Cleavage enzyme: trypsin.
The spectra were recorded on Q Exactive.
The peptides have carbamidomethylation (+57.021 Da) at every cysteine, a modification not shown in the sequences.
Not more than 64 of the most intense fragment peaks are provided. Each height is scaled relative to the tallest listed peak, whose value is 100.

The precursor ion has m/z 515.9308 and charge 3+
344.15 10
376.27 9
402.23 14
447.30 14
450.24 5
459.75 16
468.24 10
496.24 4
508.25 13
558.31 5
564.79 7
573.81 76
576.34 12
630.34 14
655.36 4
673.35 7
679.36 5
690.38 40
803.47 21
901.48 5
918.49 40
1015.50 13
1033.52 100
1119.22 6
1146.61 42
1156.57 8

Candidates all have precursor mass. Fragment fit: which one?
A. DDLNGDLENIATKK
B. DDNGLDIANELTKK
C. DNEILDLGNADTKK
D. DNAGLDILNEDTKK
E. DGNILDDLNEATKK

Selected: E, DGNILDDLNEATKK. For the b and y ions, the match counts are 3 for A, 2 for B, 0 for C, 0 for D and 10 for E.

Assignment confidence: 0.99
Labelled peaks: 1033.52: y9+, 573.81: y10++, 1146.61: y10+, 918.49: y8+, 690.38: y6+, 803.47: y7+, 459.75: y8++, 402.23: y7++, 630.34: y11++, 508.25: y9-H2O++, 1015.50: y9-H2O+, 576.34: y5+, 344.15: int LDD, 673.35: y6-NH3+, 564.79: y10-H2O++, 496.24: b5-NH3+